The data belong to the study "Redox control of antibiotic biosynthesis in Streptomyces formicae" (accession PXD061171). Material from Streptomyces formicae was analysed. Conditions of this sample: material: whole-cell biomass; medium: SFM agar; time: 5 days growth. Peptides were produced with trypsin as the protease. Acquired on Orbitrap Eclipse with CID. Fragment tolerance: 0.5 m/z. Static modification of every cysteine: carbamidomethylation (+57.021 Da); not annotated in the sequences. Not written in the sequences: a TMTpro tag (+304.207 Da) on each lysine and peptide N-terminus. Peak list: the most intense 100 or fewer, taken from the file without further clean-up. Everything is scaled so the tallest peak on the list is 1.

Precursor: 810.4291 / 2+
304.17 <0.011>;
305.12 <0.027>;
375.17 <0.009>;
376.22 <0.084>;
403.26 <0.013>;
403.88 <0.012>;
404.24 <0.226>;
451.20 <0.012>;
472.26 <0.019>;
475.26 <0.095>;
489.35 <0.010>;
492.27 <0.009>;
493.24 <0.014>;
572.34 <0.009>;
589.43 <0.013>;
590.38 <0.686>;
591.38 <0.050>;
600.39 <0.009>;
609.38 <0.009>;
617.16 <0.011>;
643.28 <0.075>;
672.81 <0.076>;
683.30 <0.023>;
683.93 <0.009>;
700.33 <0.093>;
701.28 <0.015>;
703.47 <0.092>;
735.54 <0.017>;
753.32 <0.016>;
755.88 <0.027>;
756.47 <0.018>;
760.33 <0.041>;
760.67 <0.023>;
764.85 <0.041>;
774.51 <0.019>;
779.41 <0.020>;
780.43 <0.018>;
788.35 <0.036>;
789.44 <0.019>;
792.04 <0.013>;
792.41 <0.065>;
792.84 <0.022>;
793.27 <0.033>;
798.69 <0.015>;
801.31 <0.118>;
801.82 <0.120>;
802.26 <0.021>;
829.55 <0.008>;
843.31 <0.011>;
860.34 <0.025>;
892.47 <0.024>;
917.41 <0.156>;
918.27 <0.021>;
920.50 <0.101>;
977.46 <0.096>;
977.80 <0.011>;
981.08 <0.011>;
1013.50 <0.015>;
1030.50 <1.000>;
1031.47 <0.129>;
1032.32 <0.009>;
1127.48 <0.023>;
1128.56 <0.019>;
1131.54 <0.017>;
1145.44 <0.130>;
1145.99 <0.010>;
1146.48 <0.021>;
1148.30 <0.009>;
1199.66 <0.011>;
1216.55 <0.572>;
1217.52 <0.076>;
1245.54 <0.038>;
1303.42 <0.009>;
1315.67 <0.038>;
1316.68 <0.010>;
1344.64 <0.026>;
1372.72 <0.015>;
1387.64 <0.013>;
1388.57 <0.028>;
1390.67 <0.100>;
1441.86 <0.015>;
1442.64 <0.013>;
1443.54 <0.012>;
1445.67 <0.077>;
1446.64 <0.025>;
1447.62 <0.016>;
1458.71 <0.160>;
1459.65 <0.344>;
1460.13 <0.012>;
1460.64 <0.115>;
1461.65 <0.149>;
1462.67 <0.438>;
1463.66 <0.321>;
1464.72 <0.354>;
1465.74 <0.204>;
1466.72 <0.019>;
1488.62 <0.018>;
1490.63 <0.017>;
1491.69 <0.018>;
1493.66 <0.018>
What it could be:
1. VADLGCGPGNVTR, very high, 99%
Mods: only the fixed ones
Calculated monoisotopic mass: 1618.8422 Da
Bond coverage: 10 of 12
Protein's organism: Streptomyces formicae
Peak assignments:
376.22: a1
404.24: b1
475.26: b2
590.38: b3
591.38: b3 13C
643.28: y6
683.30: y7-NH3
700.33: y7
701.28: y7 13C
703.47: b4
760.33: b5
801.31: parent-H2O^2
860.34: y8
892.47: a6
917.41: y9
918.27: y9 13C
920.50: b6
977.46: b7
1030.50: y10
1031.47: y10 13C
1127.48: y11-H2O
1145.44: y11
1216.55: y12
1217.52: y12 13C
1245.54: b10
1344.64: b11
1445.67: b12
1446.64: b12 13C